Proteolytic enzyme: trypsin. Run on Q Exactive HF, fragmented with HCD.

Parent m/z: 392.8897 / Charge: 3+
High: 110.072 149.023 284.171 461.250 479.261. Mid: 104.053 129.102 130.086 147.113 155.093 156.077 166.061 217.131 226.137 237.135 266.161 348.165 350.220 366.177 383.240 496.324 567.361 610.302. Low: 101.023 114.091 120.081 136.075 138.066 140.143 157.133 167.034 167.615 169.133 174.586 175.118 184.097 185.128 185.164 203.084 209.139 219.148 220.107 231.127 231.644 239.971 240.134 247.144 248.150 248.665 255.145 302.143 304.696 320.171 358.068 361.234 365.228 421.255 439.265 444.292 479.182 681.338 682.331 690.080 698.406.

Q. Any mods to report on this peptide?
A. Yes. The peptide carries the following: succinylation on K2.

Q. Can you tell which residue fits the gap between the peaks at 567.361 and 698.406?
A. The residue mass of methionine (M) is 131.040, which matches the gap of 131.045.

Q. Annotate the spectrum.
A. 110.072 = imm(H) | 461.250 = b3-H2O | 284.171 = y2 | 479.261 = b3 | 366.177 = b2 | 266.161 = y2-H2O | 237.135 = internal VH | 104.053 = imm(M) | 383.240 = y3 | 567.361 = y5 | 129.102 = y1-H2O | 147.113 = y1 | 496.324 = y4 | 610.302 = b4 | 348.165 = b2-H2O | 130.086 = y1-NH3 | 350.220 = internal LVH | 681.338 = b5 | 157.133 = internal AL-CO | 421.255 = internal ALVH | 209.139 = internal VH-CO | 185.128 = internal AL | 248.665 = y4 2+ | 365.228 = y3-H2O | 231.127 = b3-H2O 2+ | 203.084 = internal MA | 174.586 = b2-H2O 2+ | 698.406 = y6 | 240.134 = b3 2+

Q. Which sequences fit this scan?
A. HK(succ)LMALVHK (99%)

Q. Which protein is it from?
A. Xaa-Pro aminopeptidase 3 (Xpnpep3, B7ZMP1), residues 77 to 85.

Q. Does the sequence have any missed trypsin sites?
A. There are none.

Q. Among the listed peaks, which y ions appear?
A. y1, y2, y3, y4, y5 and y6.

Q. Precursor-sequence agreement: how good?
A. Expected m/z 392.8901; deviation -1.0 ppm.